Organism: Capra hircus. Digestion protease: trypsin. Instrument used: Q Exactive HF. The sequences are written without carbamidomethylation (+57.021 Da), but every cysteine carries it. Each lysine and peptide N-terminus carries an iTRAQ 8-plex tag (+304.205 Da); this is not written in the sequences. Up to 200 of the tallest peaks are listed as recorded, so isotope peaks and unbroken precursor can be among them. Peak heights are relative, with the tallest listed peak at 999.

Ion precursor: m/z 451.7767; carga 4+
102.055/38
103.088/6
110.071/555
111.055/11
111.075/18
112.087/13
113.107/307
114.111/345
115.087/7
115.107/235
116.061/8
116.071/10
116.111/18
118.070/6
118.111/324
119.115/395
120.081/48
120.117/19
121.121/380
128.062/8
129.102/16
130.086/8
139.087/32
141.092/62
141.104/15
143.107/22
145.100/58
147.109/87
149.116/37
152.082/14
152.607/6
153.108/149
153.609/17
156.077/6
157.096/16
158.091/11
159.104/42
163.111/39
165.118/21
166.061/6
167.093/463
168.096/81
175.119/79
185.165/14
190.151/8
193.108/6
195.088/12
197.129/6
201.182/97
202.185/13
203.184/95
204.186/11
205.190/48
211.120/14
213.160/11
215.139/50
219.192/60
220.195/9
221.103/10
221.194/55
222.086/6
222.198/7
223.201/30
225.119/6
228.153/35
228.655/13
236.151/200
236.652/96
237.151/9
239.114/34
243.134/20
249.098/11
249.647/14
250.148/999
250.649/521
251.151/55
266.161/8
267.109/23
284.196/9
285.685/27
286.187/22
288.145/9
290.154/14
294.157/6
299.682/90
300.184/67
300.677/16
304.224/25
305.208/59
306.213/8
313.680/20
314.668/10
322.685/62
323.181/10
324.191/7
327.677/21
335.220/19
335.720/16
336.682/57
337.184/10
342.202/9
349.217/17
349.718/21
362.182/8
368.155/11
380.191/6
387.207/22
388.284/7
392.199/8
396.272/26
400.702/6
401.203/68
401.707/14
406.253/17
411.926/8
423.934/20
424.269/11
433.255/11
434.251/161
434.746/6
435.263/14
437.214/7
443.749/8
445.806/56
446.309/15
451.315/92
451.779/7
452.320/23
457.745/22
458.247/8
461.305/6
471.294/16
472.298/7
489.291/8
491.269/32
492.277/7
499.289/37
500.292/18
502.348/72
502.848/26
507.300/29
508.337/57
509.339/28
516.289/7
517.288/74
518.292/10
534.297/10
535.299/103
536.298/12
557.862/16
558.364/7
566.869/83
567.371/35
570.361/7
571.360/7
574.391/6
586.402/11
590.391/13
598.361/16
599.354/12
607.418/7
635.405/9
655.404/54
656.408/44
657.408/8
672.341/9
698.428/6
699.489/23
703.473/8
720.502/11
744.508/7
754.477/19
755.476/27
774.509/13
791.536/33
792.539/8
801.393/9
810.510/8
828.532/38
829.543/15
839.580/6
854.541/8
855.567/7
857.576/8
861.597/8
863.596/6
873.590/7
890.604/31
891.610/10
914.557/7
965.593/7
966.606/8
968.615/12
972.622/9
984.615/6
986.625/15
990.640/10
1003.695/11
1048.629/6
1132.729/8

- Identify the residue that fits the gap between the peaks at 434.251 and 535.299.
  The observed gap, 101.048, agrees with the residue mass of threonine (T), 101.048.

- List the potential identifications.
  ETHEIVALKR
Conf.: secure

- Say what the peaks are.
  175.119 [y1], 607.418 [y2], 720.502 [y3], 791.536 [y4], 396.272 [y4²⁺], 890.604 [y5], 445.806 [y5²⁺], 1003.695 [y6], 502.348 [y6²⁺], 1132.729 [y7], 566.869 [y7²⁺], 423.934 [y8³⁺], 434.251 [b1], 535.299 [b2], 336.682 [b3²⁺], 801.393 [b4], 401.203 [b4²⁺], 457.745 [b5²⁺], 158.091 [y1-NH3], 590.391 [y2-NH3], 703.473 [y3-NH3], 774.509 [y4-NH3], 557.862 [y7-H2O²⁺], 517.288 [b2-H2O], 327.677 [b3-H2O²⁺], 392.199 [b4-H2O²⁺], 406.253 [a1], 507.300 [a2], 451.779 [prec⁴⁺], 284.196 [IVA internal], 324.191 [EIV-H2O internal], 342.202 [EIV internal], 362.182 [HEI-H2O internal], 368.155 [THE internal], 380.191 [HEI internal], 102.055 [E immonium], 110.071 [H immonium], 112.087 [R-NH3 immonium], 113.107 [reporter ion], 114.111 [reporter ion], 115.107 [reporter ion], 116.111 [reporter ion], 118.111 [reporter ion], 119.115 [reporter ion], 120.117 [reporter ion], 121.121 [reporter ion], 111.075 [H immonium 13C], 337.184 [b3²⁺ 13C], 401.707 [b4²⁺ 13C], 424.269 [y8³⁺ 13C], 446.309 [y5²⁺ 13C], 458.247 [b5²⁺ 13C], 502.848 [y6²⁺ 13C], 518.292 [b2-H2O 13C], 536.298 [b2 13C], 558.364 [y7-H2O²⁺ 13C], 567.371 [y7²⁺ 13C], 792.539 [y4 13C], 891.610 [y5 13C]

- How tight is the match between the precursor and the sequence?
  The calculated m/z equals 451.7780; accordingly, the error equals -2.8 ppm.

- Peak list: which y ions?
  y1, y2, y3, y4, y5, y6, y7 and y8.